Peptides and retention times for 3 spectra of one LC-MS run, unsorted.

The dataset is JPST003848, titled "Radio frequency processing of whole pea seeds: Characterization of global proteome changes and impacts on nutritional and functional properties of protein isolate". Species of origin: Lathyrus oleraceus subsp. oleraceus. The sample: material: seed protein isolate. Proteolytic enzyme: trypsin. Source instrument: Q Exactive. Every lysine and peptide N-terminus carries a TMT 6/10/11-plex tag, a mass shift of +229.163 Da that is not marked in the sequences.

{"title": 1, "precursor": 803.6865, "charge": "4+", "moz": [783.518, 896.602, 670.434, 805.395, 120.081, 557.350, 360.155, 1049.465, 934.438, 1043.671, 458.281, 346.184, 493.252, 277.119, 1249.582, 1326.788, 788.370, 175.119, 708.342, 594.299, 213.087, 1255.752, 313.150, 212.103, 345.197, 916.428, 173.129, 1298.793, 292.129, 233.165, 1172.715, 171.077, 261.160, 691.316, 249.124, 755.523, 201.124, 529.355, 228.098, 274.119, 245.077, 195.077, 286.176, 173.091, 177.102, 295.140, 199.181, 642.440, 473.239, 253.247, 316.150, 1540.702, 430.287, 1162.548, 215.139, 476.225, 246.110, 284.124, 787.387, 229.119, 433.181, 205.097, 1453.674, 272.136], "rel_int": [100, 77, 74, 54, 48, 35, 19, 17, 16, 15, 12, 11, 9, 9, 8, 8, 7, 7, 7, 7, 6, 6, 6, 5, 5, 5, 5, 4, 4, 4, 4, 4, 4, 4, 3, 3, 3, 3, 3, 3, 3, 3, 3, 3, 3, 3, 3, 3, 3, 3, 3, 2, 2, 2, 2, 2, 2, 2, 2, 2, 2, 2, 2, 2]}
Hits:
#1 DLVLLLFETALLTSGFSLDEPNTFGNR 0.99
Peak annotations: imm F = 120.081, int. TA = 173.091, int. SL-CO = 173.129, y1 = 175.119, int. GF-CO = 177.102, int. SL = 201.124, int. GF = 205.097, int. PN = 212.103, int. LT = 215.139, int. TSG-H2O = 228.098, int. LD = 229.119, int. LF-CO = 233.165, int. DE = 245.077, int. TSG = 246.110, int. TF = 249.124, int. LF = 261.160, y2-NH3 = 272.136, int. SGF-H2O = 274.119, int. FE = 277.119, int. TAL = 286.176, int. SGF = 292.129, int. PNT-H2O = 295.140, int. PNT = 313.150, int. SLD = 316.150, b1 = 345.197, y3 = 346.184, a2 = 430.287, b2 = 458.281, y4-NH3 = 476.225, y4 = 493.252, a3 = 529.355, b3 = 557.350, y5 = 594.299, a4 = 642.440, b4 = 670.434, y6-NH3 = 691.316, y6 = 708.342, a5 = 755.523, b5 = 783.518, y7-H2O = 787.387, y7-NH3 = 788.370, y7 = 805.395, b6 = 896.602, y8-H2O = 916.428, y8 = 934.438, b7 = 1043.671, y9 = 1049.465, y10 = 1162.548, b8 = 1172.715, y11 = 1249.582, b9-H2O = 1255.752, b10-H2O = 1326.788, y13 = 1453.674, y14 = 1540.702
Elution time: 114.8 minutes

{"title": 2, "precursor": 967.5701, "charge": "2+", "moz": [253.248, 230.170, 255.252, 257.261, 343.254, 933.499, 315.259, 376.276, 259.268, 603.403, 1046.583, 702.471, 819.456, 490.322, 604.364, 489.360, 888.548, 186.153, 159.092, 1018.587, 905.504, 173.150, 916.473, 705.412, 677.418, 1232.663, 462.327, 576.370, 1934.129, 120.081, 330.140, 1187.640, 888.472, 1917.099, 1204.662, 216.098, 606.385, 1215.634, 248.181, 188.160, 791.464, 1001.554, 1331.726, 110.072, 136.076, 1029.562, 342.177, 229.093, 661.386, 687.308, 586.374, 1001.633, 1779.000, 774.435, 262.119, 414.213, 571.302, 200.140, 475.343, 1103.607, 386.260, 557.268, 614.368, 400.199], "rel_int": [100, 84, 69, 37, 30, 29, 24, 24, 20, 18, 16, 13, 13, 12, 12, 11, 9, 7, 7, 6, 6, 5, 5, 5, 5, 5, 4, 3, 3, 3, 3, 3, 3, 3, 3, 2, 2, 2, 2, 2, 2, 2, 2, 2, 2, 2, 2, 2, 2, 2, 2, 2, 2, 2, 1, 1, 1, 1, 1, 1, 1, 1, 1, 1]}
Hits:
#1 IFNTNNLWVNLK 0.99
Peak annotations: imm F = 120.081, imm W = 159.092, intact tag = 230.170, a1 = 315.259, int. NTN = 330.140, int. NNL = 342.177, b1 = 343.254, y1 = 376.276, int. WVN = 400.199, int. NLW = 414.213, a2 = 462.327, y2 = 489.360, b2 = 490.322, a3 = 576.370, y3-NH3 = 586.374, y3 = 603.403, b3 = 604.364, a4 = 677.418, y4 = 702.471, b4 = 705.412, a5 = 791.464, b5 = 819.456, y5 = 888.548, a6 = 905.504, b6-NH3 = 916.473, b6 = 933.499, y6 = 1001.633, a7 = 1018.587, b7-NH3 = 1029.562, b7 = 1046.583, a8 = 1204.662, b8-NH3 = 1215.634, b8 = 1232.663, b9 = 1331.726, precursor = 1934.129
Elution time: 78.9 minutes

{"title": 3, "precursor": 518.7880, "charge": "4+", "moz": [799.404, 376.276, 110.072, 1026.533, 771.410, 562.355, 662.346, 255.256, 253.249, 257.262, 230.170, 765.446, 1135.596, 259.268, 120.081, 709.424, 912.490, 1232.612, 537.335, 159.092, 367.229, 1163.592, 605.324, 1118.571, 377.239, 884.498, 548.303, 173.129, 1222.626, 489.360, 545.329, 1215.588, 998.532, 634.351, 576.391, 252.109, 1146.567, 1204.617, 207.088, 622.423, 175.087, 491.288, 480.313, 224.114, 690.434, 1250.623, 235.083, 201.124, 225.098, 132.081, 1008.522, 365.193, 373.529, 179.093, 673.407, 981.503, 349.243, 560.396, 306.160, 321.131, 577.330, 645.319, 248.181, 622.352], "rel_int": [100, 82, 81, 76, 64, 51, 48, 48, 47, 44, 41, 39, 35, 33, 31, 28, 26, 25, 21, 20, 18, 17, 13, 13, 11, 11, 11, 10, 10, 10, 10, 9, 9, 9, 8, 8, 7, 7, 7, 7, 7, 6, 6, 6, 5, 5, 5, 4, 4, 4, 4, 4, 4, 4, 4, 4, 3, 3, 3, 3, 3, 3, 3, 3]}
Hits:
#1 FNGGGHINHSIFWK 0.99
Peak annotations: imm H = 110.072, imm F = 120.081, imm W = 159.092, int. SI-CO = 173.129, int. SI = 201.124, int. HS-H2O = 207.088, int. NH-CO = 224.114, int. HS = 225.098, intact tag = 230.170, int. NH = 252.109, a1 = 349.243, int. HIN = 365.193, y1 = 376.276, b1 = 377.239, y2-NH3 = 545.329, b3 = 548.303, y2 = 562.355, a4 = 577.330, b4 = 605.324, a5 = 634.351, b5-NH3 = 645.319, b5 = 662.346, y3 = 709.424, a6 = 771.410, b6 = 799.404, a7 = 884.498, b7 = 912.490, a8 = 998.532, b8-H2O = 1008.522, b8 = 1026.533, a9 = 1135.596, b9-NH3 = 1146.567, b9 = 1163.592, a10 = 1222.626, b10-H2O = 1232.612, b10 = 1250.623
Elution time: 49.0 minutes